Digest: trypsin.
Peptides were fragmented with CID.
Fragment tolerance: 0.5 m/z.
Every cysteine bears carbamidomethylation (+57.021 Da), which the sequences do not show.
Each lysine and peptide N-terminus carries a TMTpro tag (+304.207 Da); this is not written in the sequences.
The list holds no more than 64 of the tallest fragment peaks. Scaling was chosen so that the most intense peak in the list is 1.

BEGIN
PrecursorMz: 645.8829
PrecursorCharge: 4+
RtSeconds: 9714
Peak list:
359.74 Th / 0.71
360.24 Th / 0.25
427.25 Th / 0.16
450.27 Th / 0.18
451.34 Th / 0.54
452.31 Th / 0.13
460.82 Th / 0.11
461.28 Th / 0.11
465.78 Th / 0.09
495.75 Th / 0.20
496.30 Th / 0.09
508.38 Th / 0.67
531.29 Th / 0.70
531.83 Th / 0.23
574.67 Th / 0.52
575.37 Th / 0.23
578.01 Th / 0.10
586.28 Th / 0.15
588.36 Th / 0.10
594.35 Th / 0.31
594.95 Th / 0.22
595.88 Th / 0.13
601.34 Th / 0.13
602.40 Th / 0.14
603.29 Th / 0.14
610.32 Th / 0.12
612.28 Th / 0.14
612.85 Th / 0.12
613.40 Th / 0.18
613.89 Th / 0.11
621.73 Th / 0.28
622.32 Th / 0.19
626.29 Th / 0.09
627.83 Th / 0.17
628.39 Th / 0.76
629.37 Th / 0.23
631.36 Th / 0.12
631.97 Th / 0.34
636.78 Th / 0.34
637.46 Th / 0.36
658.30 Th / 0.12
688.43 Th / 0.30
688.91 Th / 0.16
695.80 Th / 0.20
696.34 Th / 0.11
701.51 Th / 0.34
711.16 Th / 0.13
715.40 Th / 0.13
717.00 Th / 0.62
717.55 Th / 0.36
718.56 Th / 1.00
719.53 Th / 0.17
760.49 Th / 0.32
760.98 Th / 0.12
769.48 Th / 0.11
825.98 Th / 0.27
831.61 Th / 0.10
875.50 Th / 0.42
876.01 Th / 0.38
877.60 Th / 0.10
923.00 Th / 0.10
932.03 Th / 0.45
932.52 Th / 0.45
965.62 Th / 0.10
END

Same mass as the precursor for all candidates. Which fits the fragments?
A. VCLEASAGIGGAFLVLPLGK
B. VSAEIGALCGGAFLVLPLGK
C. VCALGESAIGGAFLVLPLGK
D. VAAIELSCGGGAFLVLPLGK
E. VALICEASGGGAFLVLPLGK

Chosen: E (VALICEASGGGAFLVLPLGK).

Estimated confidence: very high, 99%
Assigned peaks: y4^2+ = 359.74, y1 = 451.34, y1 13C = 452.31, y2 = 508.38, b3 = 588.36, b10^2+ = 631.97, y11^2+ = 688.43, b12^2+ = 695.80, b4 = 701.51, y12^2+ = 717.00, y4 = 718.56, y4 13C = 719.53, y13^2+ = 760.49, b13^2+ = 769.48, b14^2+ = 825.98, y5 = 831.61, b15^2+ = 875.50, b16^2+ = 932.03